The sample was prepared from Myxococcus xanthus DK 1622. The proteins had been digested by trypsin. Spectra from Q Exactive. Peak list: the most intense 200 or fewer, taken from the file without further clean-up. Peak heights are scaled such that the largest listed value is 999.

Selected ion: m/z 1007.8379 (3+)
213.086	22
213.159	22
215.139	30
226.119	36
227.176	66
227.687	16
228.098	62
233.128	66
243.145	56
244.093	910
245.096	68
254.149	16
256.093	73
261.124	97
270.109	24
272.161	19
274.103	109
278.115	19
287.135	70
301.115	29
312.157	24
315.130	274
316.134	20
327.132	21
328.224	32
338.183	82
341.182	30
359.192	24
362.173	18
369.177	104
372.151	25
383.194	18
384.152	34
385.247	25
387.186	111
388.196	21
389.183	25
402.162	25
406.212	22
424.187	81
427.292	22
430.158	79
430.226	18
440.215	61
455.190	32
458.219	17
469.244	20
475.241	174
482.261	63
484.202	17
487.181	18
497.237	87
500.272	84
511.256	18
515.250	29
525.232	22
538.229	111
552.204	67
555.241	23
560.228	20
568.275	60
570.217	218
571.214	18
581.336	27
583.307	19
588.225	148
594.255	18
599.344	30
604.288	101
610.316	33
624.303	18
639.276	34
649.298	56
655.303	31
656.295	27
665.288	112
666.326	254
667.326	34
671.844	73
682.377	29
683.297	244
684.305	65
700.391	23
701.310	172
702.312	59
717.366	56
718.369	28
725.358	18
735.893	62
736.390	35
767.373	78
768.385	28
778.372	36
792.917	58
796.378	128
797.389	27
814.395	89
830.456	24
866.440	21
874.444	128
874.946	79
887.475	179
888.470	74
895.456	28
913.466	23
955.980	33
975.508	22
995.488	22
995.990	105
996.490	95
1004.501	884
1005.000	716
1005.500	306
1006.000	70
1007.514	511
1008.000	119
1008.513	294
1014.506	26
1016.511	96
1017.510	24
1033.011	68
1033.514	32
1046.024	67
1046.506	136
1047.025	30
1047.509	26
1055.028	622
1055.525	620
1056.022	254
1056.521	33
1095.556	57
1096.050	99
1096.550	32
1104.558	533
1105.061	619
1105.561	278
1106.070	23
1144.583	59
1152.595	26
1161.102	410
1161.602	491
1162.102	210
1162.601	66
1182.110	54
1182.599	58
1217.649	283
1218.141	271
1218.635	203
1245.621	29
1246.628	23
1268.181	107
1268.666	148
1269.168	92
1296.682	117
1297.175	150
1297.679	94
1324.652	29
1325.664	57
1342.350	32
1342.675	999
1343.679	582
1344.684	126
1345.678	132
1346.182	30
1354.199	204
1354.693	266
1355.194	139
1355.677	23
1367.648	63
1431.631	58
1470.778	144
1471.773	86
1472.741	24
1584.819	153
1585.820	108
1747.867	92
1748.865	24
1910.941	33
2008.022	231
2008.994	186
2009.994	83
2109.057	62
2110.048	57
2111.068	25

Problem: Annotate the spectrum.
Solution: y2 +YR 338.183, y3 +H 475.241, y4 +E 604.288, y5 +L 717.366, y5++ 359.192, y6 +L 830.456, y7 +G 887.475, y8 +E 1016.511, y9 +Q 1144.583, y10 +T 1245.621, y11 +P 1342.675, y11++ 671.844, y12 +K 1470.778, y12++ 735.893, y13 +N 1584.819, y13++ 792.917, y14 +Y 1747.867, y14++ 874.444, y15 +Y 1910.941, y15++ 955.980, y16 +P 2008.022, y16++ 1004.501, y17 +T 2109.057, y17++ 1055.028, y18++ +V 1104.558, y19++ +I 1161.102, y20++ +L 1217.649, y21++ +T 1268.181, y22++ +G 1296.682, y23++ +D 1354.199, b3 +DAG 244.093, b4 +A 315.130, b5 +D 430.158, b6 +G 487.181, b7 +T 588.225, b8 +L 701.310, b9 +I 814.395, b10 +V 913.466, b11 +T 1014.506, y3-NH3 458.219, y11-H2O 1324.652, y11-NH3 1325.664, y16-H2O++ 995.488, y16-NH3++ 995.990, y17-H2O++ 1046.024, y17-NH3++ 1046.506, y18-H2O++ 1095.556, y18-NH3++ 1096.050, y19-NH3++ 1152.595, y23-NH3++ 1345.678, b7-H2O 570.217, b8-H2O 683.297, b9-H2O 796.378, b10-H2O 895.456, a4 287.135, a5 402.162, internal IV 213.159, internal TL 215.139, internal LI 227.176, internal PY-CO 233.128, internal NK 243.145, internal GTL-H2O 254.149, internal DGT-H2O 256.093, internal PY 261.124, internal GTL 272.161, internal DGT 274.103, internal YN 278.115, internal GADG 301.115, internal TLI 328.224, internal TPY 362.173, internal GTLI 385.247, internal DGTL 387.186, internal YNK 406.212, internal PYY 424.187, internal TLIV 427.292, internal TPYY 525.232, internal PYYN 538.229, internal PYYNK 666.326, b3 isotope 245.096, b4 isotope 316.134, internal PYYNK isotope 667.326, b8-H2O isotope 684.305, b8 isotope 702.312, y5 isotope 718.369, y12++ isotope 736.390, y14++ isotope 874.946, y16-NH3++ isotope 996.490, y16++ isotope 1005.000, y16++ 2nd isotope 1005.500, y16++ 3rd isotope 1006.000, y8 isotope 1017.510, y17++ isotope 1055.525, y17++ 2nd isotope 1056.022, y17++ 3rd isotope 1056.521, y18-NH3++ isotope 1096.550, y18++ isotope 1105.061, y18++ 2nd isotope 1105.561, y18++ 3rd isotope 1106.070, y19++ isotope 1161.602, y19++ 2nd isotope 1162.102, y19++ 3rd isotope 1162.601, y20++ isotope 1218.141, y20++ 2nd isotope 1218.635, y10 isotope 1246.628, y22++ isotope 1297.175, y22++ 2nd isotope 1297.679, y11 isotope 1343.679, y11 2nd isotope 1344.684, y23-NH3++ isotope 1346.182, y23++ isotope 1354.693, y23++ 2nd isotope 1355.194, y12 isotope 1471.773, y13 isotope 1585.820, y14 isotope 1748.865, y17 isotope 2110.048, y17 2nd isotope 2111.068

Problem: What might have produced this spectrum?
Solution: DAGADGTLIVTPYYNKPTQEGLLEHYR
Match probability: 99%

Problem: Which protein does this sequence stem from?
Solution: 4-hydroxy-tetrahydrodipicolinate synthase (dapA, Q1CZV8), residues 95 to 121.

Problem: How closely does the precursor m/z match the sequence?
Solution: The calculated value is m/z 1007.8366, and the resulting error is +1.3 ppm.

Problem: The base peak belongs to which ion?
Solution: m/z 1342.675: y11, the last 11 residues (PTQEGLLEHYR), charge 1+.